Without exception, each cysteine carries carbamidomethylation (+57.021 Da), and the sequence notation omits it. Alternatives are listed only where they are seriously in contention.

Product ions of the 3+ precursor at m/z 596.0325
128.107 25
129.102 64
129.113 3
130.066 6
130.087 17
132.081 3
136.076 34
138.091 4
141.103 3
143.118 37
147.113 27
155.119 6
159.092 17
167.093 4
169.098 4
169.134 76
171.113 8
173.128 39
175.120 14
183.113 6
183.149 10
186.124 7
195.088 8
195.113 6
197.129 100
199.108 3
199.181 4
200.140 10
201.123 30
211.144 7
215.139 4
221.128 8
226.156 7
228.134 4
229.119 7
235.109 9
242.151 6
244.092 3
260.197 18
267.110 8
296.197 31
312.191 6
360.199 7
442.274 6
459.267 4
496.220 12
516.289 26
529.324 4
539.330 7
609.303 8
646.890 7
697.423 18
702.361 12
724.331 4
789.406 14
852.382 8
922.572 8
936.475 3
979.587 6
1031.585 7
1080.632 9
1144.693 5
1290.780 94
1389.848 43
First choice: VTPVVPLTGPKPSGPVLK
Confidence: high
Other candidates: none close
Modifications: none
Matched intensity: 42%
Residues the ladder does not order: V1-T2, P3-V4, P6-L7, P10-K11, P12-V16
Assignments:
y(1)-H2O+	129.10
y(1)-NH3+	130.09
y(1)+	147.11
a(2)+	173.13
b(2)-H2O+	183.11
b(2)+	201.12
y(2)+	260.20
PVV internal	296.20
PLT internal	312.19
y(16)+++	529.32
y(7)+	697.42
y(9)+	922.57
y(10)+	979.59
y(11)+	1080.63
y(13)+	1290.78
y(14)+	1389.85

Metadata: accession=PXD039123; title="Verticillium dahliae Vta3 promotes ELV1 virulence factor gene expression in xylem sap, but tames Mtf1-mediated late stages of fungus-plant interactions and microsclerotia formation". Sample organism: Verticillium dahliae JR2. Sample details: strain: JR2; material: mycelium; medium: potato dextrose medium; time: 5 days growth; extract: GFP-Trap pull-down eluate. Digestion of the proteins employed trypsin. MS instrument: Q Exactive HF. Fragment m/z values are singly charged equivalents where a charge could be assigned, and as recorded otherwise.